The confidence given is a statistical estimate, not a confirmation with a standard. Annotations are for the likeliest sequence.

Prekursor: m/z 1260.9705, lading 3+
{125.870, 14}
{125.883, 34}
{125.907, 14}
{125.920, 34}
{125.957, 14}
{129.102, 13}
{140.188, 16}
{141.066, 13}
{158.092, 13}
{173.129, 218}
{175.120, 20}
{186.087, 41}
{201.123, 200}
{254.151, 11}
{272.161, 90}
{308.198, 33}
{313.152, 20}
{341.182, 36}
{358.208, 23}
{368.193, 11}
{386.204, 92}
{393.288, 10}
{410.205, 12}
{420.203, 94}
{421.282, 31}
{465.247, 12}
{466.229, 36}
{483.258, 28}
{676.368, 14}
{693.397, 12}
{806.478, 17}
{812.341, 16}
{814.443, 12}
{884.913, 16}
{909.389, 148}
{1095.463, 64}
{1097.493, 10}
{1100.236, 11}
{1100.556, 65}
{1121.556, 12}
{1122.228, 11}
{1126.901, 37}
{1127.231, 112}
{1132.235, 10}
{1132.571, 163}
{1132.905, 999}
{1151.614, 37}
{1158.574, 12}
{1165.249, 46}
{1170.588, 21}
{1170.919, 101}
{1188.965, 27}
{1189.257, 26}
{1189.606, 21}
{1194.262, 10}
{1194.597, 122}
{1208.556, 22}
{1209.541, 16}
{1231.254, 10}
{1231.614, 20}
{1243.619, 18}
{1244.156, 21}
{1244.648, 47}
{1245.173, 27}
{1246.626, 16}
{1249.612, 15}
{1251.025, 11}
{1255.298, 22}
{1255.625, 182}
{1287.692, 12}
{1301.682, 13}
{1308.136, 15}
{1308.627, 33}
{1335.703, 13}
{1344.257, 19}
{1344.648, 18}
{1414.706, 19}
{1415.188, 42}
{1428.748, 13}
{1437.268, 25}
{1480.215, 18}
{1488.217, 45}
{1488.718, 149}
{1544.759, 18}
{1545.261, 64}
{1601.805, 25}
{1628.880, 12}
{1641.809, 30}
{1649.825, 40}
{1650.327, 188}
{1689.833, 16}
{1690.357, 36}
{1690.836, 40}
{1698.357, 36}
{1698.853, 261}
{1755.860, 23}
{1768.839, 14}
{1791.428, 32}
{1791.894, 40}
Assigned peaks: {"173.129": "a2", "201.123": "b2", "1488.718": "y24²⁺ 13C", "909.389": "y8", "420.203": "y3", "386.204": "b4", "272.161": "b3", "1095.463": "y9", "1545.261": "y25²⁺ 13C", "1488.217": "y24²⁺", "1649.825": "y27²⁺", "1698.357": "y28²⁺", "466.229": "b5-NH3", "1308.627": "y21²⁺ 13C", "308.198": "int PPL", "421.282": "int PPLI", "483.258": "b5", "358.208": "a4", "1208.556": "y10", "1255.298": "parent-NH3³⁺", "1170.588": "y29³⁺", "175.120": "y1", "1544.759": "y25²⁺", "806.478": "b8", "884.913": "y15²⁺", "812.341": "y7", "1689.833": "y28-NH3²⁺", "1308.136": "y21²⁺", "1768.839": "y15", "676.368": "b7-NH3", "158.092": "y1-NH3", "693.397": "b7", "465.247": "b5-H2O", "368.193": "b4-H2O", "254.151": "b3-H2O", "1194.262": "y30³⁺"}
Candidate peptides:
1) TVANPPLIFNVNWFRKDKNGNFIWPGYGDNMR (prob. 0.90)
PTMs: none
Matched intensity: 34%
From protein: Phosphoenolpyruvate carboxykinase [GTP] (pckG, B2URF0)
Observed mass: 3779.890 Da
Order not shown by the fragments: T1-V2, P6-L7, F9-V11, N12-D17, K18-F22, G26-D29, N30-M31

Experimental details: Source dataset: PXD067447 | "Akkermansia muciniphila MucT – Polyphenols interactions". Derived from Akkermansia muciniphila ATCC BAA-835. The sample: strain: MucT (ATCC BAA-835); material: cells; medium: basal medium; treatment: vehicle control; time: 12 h. Protein digestion was performed with trypsin. Fragment spectra were generated by HCD and measured on Orbitrap Exploris 480.